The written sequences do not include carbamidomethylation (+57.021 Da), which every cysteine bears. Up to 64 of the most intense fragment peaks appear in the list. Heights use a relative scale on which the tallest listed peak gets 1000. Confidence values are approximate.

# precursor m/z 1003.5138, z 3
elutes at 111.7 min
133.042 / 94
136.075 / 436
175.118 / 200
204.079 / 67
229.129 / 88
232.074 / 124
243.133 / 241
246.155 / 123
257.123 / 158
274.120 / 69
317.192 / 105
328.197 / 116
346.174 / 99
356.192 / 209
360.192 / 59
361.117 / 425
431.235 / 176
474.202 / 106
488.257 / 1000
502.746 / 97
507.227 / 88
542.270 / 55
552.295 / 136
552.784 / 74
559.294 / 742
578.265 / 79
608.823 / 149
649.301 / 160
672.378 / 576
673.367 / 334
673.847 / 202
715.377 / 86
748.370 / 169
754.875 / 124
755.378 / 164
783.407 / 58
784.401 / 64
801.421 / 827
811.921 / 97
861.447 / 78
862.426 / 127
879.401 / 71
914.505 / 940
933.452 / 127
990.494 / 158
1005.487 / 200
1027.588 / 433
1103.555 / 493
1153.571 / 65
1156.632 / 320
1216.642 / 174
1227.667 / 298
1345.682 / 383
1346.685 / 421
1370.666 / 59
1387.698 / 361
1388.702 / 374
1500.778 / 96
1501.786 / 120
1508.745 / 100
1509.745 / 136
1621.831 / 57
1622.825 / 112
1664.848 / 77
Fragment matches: y1 at 175.118 | y2 at 246.155 | y3 at 317.192 | y4 at 431.235 | y5 at 488.257 | y6 at 559.294 | y7 at 672.378 | y8 at 801.421 | y9 at 914.505 | y10 at 1027.588 | y11 at 1156.632 | y12 at 1227.667 | y13 at 1387.698 | y14 at 1500.778 | b5 at 356.192 | b8 at 715.377 | b10 at 933.452 | b12 at 1103.555 | b13 at 1216.642 | b14 at 1345.682 | b15 at 1508.745 | b16 at 1621.831 | y2-NH3 at 229.129 | y6-NH3 at 542.270 | y8-H2O at 783.407 | y8-NH3 at 784.401 | y13-NH3 at 1370.666 | a5 at 328.197 | internal CA-CO at 204.079 | internal CA at 232.074 | internal LE at 243.133 | internal NAA at 257.123 | internal LC at 274.120 | internal PVY at 360.192 | internal CAE at 361.117 | internal LCAE at 474.202 | internal PVYM(+15.99) at 507.227 | internal PVYM(+15.99)A at 578.265 | internal PVYM(+15.99)AA at 649.301 | imm C(cam) at 133.042 | imm Y at 136.075 | b14 iso1 at 1346.685 | y13 iso1 at 1388.702 | y14 iso1 at 1501.786 | b15 iso1 at 1509.745
Best hit: VGAGAPVYM(+15.99)AAVLEYLCAEILELAGNAAR
Assignment confidence: 99%
Modifications: oxidation on M9 | Molecular formula: C133H214N34O41S2 | Calculated monoisotopic mass: 3007.5147 Da | Mass error: +1.6 ppm | Protein: Histone H2A (TGME49_261250, A0A125YX75) | Protein positions: 97-125 | Organism: Toxoplasma gondii | Observed mass: 3007.520 Da | Residues whose order the peaks leave open: V1-A5, P6-Y8, M9-A10, A11-V12

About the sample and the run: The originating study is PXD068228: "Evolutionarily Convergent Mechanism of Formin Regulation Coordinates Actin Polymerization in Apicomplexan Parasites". Sample: Toxoplasma gondii ME49. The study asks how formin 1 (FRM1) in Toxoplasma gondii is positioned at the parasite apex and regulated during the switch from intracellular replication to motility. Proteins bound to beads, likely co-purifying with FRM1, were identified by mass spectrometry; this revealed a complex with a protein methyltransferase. Sample conditions: strain: ME49; extract: in-gel tryptic digest. The sample was digested using trypsin. Recorded on Orbitrap Eclipse.